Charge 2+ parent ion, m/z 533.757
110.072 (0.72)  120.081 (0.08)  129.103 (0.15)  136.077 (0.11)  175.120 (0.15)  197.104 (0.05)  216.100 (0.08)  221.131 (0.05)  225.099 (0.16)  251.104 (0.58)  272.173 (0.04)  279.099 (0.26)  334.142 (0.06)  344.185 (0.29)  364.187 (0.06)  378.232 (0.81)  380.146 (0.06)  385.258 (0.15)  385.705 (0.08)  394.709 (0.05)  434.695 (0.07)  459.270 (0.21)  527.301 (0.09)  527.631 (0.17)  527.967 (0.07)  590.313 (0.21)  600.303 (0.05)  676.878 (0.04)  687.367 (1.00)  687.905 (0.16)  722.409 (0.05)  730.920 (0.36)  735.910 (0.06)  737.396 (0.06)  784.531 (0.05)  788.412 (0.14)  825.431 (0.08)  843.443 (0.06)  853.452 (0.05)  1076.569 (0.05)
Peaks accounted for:
175.120 → y1
459.270 → y4
590.313 → y5
687.367 → y6
344.185 → y6++
788.412 → y7
394.709 → y7++
279.099 → b2
380.146 → b3
385.705 → y7-H2O++
251.104 → a2
136.077 → Y immonium
ID: DYTPMGLNR
How sure: almost certain
Mods: none
Chemical formula: C45H71N13O15S
Matched intensity: 45%
Backbone bonds with an ion: 5 of 8
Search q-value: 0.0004
From protein: Penicillin-binding protein 1A (DEACI_2858, A0A8S0Y3L3)
Location: 372-380
Species: Acididesulfobacillus acetoxydans
Precursor neutral mass: 1065.499 Da
Order taken from the database: D1-Y2, G6-N8

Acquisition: Taxon: Acididesulfobacillus acetoxydans. The sample: strain: DSM 29876; material: cells; medium: anoxic basal medium with glycerol and yeast extract; time: mid-exponential phase; treatment: sulfate as electron acceptor (20 mM sulfate). Protein cleavage by trypsin. Acquisition: HCD on Orbitrap Exploris 480.